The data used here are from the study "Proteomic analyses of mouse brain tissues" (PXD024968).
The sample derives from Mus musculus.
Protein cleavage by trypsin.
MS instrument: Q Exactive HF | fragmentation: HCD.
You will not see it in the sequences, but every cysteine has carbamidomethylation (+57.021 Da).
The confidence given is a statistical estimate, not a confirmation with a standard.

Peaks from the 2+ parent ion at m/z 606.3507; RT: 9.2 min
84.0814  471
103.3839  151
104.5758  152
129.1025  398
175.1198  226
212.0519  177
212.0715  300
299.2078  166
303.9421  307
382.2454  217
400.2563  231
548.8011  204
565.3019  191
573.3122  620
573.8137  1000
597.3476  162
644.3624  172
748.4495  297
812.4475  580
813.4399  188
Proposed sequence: KAVTPAPPM(+15.99)KR
Certainty: strong, 90%
Molecular formula: C53H94N16O14S
Theoretical neutral mass: 1210.6856 Da
Precursor error: +1.0 ppm
Bond coverage: 4 of 10
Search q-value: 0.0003
Source protein: NADH dehydrogenase [ubiquinone] 1 alpha subcomplex subunit 7 (Ndufa7, Q9Z1P6)
Species: Mus musculus
Observed mass: 1210.687 Da
Order not fixed by the main ion series: K1-V3, P5-A6, P7-K10
Explained peaks: 84.0814 is imm(K-NH3) | 175.1198 is y1 | 299.2078 is b3 | 382.2454 is b4-H2O | 400.2563 is b4 | 597.3476 is p-H2O++ | 644.3624 is y5 | 748.4495 is y7-CH4SO | 812.4475 is y7